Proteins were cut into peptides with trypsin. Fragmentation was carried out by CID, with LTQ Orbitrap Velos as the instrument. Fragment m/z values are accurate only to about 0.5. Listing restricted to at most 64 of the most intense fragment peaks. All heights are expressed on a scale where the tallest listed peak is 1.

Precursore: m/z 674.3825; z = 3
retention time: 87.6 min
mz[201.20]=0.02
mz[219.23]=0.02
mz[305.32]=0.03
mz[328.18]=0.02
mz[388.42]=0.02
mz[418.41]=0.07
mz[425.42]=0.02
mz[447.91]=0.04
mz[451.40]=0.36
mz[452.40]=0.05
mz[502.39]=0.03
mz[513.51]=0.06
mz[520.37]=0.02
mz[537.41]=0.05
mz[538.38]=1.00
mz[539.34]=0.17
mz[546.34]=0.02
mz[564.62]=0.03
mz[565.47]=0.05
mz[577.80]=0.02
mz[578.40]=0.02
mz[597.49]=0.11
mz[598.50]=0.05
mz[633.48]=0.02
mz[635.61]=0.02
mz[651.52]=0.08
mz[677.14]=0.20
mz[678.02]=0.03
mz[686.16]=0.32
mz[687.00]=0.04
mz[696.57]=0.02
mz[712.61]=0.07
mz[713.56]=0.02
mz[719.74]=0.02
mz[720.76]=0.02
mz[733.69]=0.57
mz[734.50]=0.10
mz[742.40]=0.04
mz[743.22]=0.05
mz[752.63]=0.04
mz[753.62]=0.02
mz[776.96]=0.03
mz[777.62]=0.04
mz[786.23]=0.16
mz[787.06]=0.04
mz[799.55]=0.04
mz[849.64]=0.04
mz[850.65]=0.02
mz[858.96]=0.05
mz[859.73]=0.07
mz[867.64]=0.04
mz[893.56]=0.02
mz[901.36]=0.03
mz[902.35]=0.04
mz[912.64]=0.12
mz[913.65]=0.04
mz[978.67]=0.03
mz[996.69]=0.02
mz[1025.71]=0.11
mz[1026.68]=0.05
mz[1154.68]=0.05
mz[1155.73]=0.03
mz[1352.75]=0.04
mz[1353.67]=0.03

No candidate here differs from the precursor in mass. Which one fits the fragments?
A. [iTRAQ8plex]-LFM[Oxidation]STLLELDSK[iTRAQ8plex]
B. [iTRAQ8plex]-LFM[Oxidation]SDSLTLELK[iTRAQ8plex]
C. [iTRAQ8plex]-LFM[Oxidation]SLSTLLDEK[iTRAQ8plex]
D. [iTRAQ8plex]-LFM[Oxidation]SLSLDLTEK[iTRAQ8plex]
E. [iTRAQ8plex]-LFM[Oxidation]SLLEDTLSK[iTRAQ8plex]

Option E, [iTRAQ8plex]-LFM[Oxidation]SLLEDTLSK[iTRAQ8plex]. How many b and y ions match? 7 for A, 6 for B, 6 for C, 6 for D and 13 for E.

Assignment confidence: 99%
Peak assignments: 451.40 = y1+, 538.38 = y2+, 651.52 = y3+, 752.63 = y4+, 867.64 = y5+, 996.69 = y6+, 418.41 = b1+, 565.47 = b2+, 712.61 = b3+, 799.55 = b4+, 912.64 = b5+, 1025.71 = b6+, 513.51 = b6++, 1154.68 = b7+, 635.61 = b8++, 686.16 = b9++, 786.23 = b11++, 633.48 = y3-H2O+, 849.64 = y5-H2O+, 978.67 = y6-H2O+, 677.14 = b9-H2O++, 733.69 = b10-H2O++, 537.41 = a2+, 452.40 = y1+ isotope, 539.34 = y2+ isotope, 713.56 = b3+ isotope, 753.62 = y4+ isotope, 913.65 = b5+ isotope, 1026.68 = b6+ isotope, 1155.73 = b7+ isotope